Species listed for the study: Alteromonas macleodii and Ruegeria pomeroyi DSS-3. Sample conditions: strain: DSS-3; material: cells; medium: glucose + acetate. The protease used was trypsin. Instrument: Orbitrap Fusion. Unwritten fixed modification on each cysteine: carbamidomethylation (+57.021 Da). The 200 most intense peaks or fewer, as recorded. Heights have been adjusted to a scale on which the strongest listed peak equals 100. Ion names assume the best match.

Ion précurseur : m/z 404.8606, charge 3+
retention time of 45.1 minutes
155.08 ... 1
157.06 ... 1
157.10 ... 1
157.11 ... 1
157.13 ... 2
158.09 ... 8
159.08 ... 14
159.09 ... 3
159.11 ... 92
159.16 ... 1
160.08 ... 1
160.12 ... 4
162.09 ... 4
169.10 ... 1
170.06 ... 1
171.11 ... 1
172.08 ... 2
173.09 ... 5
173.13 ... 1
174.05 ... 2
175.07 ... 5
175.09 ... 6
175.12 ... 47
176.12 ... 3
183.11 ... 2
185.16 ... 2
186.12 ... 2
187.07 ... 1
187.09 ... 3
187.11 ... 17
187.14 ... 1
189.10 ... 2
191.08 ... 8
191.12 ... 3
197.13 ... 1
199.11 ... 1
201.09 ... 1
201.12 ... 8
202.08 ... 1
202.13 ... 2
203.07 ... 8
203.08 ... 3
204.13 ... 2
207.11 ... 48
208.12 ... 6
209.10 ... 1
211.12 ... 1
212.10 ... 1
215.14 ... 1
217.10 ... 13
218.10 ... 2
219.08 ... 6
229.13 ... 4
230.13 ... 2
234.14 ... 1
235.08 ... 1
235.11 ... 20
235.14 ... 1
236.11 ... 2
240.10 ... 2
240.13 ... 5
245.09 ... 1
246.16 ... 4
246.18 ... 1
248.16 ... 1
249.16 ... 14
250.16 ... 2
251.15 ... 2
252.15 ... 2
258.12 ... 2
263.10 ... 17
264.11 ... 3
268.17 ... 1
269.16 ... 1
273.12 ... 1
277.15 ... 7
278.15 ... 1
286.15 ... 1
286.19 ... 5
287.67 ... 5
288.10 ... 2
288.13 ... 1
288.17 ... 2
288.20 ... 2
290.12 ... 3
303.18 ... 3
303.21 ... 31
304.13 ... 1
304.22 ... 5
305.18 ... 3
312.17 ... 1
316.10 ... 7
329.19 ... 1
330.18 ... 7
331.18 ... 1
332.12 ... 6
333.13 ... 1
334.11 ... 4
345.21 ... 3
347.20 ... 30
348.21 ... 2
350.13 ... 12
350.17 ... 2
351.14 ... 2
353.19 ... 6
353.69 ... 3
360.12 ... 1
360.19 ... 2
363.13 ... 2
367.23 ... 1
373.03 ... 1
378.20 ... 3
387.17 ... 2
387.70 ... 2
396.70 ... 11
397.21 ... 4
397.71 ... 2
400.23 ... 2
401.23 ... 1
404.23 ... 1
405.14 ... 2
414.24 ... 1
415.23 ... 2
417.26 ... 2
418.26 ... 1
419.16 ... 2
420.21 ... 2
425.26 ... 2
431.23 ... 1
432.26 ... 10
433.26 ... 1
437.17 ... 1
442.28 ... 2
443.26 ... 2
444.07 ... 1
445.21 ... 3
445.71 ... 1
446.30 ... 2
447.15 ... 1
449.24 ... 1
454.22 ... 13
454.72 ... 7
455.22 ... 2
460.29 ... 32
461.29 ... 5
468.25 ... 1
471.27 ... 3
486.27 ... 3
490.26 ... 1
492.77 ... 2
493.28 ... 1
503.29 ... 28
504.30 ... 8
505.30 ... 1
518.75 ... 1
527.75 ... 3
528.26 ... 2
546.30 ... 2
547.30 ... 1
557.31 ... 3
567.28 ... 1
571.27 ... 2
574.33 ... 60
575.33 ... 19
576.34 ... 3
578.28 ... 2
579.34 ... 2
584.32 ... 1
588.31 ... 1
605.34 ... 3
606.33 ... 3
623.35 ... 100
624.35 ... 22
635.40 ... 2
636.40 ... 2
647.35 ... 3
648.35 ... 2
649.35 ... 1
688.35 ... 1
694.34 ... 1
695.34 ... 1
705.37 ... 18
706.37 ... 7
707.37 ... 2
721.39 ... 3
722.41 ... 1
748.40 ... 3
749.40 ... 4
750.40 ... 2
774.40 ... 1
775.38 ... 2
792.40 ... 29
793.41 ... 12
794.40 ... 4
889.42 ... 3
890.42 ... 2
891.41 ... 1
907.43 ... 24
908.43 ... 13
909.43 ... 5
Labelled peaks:
- 175.12: y1
- 303.21: y2
- 432.26: y3
- 503.29: y4
- 252.15: y4++
- 574.33: y5
- 287.67: y5++
- 705.37: y6
- 353.19: y6++
- 792.40: y7
- 396.70: y7++
- 907.43: y8
- 454.22: y8++
- 527.75: y9++
- 571.27: y10++
- 159.08: b2
- 157.11: y1-H2O
- 158.09: y1-NH3
- 286.19: y2-NH3
- 414.24: y3-H2O
- 415.23: y3-NH3
- 486.27: y4-NH3
- 557.31: y5-NH3
- 688.35: y6-NH3
- 774.40: y7-H2O
- 775.38: y7-NH3
- 387.70: y7-H2O++
- 889.42: y8-H2O
- 445.21: y8-H2O++
- 518.75: y9-H2O++
- 288.13: b3-H2O
- 278.15: a3
- 290.12: internal SMA
- 316.10: internal DSM-H2O
- 332.12: internal SFD-H2O
- 334.11: internal DSM
- 350.13: internal SFD
- 437.17: internal SFDS
- 176.12: y1 iso1
- 288.17: y5++ iso1
- 304.22: y2 iso1
- 333.13: internal SFD-H2O iso1
- 351.14: internal SFD iso1
- 353.69: y6++ iso1
- 397.21: y7++ iso1
- 433.26: y3 iso1
- 445.71: y8-H2O++ iso1
- 454.72: y8++ iso1
- 455.22: y8++ iso2
- 504.30: y4 iso1
- 505.30: y4 iso2
- 528.26: y9++ iso1
- 575.33: y5 iso1
- 576.34: y5 iso2
- 706.37: y6 iso1
- 707.37: y6 iso2
- 793.41: y7 iso1
- 794.40: y7 iso2
- 890.42: y8-H2O iso1
- 908.43: y8 iso1
- 909.43: y8 iso2
Likeliest peptide: ASFDSMAAEKR, very strong
PTMs: none
Residues whose order the peaks leave open: none